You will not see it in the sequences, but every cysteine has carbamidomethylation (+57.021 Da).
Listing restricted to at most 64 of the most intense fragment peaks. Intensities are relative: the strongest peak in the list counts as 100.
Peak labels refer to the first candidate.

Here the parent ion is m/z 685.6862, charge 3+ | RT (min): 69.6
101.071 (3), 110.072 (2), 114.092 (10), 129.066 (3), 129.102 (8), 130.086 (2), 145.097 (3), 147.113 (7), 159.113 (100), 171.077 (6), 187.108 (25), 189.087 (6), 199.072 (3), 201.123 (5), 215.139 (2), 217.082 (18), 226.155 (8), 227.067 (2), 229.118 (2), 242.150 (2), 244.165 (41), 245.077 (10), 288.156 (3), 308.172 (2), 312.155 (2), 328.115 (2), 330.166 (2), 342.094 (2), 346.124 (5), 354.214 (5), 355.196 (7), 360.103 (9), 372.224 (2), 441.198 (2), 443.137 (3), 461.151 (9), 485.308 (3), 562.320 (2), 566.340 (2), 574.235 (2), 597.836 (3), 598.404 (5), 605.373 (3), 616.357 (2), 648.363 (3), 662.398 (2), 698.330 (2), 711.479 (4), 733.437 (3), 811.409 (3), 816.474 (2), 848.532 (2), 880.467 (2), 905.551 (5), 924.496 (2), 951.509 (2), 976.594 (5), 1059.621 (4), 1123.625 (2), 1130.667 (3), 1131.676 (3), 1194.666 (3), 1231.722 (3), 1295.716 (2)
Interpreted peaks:
imm Q	101.071
imm H	110.072
int(AG)	129.066
y1-H2O	129.102
y1-NH3	130.086
y1	147.113
a2	159.113
b2	187.108
int(TD-CO)	189.087
int(TD-H2O)	199.072
int(VT)	201.123
int(LT)	215.139
int(TD)	217.082
y2-H2O	226.155
int(DE-H2O)	227.067
int(DL)	229.118
int(LQ)	242.150
y2	244.165
int(DE)	245.077
b3	288.156
int(GHI)	308.172
int(DLT-H2O)	312.155
int(TDE-H2O)	328.115
int(DLT)	330.166
int(DED-H2O)	342.094
int(TDE)	346.124
y3-H2O	354.214
y3-NH3	355.196
int(DED)	360.103
y3	372.224
int(TDED)	461.151
y4	485.308
y10++	562.320
y11++	597.836
y12-CH4SO++	616.357
y12++	648.363
y6	711.479
y7	848.532
y8	905.551
y9	976.594
y10	1123.625
y11-CH4SO	1130.667
y11-CH4SO isotope	1131.676
y11	1194.666
y12-CH4SO	1231.722
y12	1295.716
Proposed peptide: SVTDEDLTAM(+15.99)AGHILLQPK
Match probability: 99%
PTMs: oxidation on M10
Precursor mass error: +0.7 ppm
Backbone bonds with an ion: 13 of 18
Protein match: Photosystem II extrinsic protein V (psbV, A0T0C6)
Species: Phaeodactylum tricornutum
Precursor neutral mass: 2054.037 Da
Order not shown by the fragments: S1-V2, D4-L7

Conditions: The sample under study is from Phaeodactylum tricornutum. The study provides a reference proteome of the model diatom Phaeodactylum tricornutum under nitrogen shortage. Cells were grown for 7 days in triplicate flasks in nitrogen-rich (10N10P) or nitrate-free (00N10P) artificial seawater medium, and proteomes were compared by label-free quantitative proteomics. Digestion protease: trypsin. Mass spectrometer: Q Exactive HF. Fragmentation method: HCD.